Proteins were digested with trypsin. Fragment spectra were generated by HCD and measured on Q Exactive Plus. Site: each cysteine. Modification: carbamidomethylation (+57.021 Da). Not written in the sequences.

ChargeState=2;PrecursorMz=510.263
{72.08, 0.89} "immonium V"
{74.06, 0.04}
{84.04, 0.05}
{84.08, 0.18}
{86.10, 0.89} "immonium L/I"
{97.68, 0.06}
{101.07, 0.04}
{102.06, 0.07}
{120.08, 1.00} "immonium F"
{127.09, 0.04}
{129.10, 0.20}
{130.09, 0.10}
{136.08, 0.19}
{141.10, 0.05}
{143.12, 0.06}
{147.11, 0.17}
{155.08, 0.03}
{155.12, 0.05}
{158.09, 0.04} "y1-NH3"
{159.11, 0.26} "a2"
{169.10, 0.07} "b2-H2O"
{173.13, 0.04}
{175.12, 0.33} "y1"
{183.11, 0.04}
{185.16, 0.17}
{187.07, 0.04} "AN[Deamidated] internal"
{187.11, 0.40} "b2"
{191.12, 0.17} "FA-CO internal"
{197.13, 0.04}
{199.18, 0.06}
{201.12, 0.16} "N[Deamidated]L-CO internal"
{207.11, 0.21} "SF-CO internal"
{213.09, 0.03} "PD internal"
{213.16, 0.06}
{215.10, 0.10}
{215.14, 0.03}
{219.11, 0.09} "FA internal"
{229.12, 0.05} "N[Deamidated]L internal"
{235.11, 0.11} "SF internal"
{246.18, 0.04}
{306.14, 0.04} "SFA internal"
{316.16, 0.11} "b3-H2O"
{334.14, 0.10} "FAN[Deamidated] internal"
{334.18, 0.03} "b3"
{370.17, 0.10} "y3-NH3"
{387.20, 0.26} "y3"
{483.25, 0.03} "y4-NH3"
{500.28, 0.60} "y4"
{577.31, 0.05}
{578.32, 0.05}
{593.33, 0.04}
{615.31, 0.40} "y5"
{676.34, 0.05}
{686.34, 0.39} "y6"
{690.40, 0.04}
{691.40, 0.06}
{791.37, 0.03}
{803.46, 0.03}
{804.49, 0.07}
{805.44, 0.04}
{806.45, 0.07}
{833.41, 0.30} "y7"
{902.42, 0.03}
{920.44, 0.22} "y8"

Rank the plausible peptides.
VSFAN[Deamidated]LPDR
P(correct): 99%

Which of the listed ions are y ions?
y1, y3, y4, y5, y6, y7 and y8.

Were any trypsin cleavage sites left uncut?
None.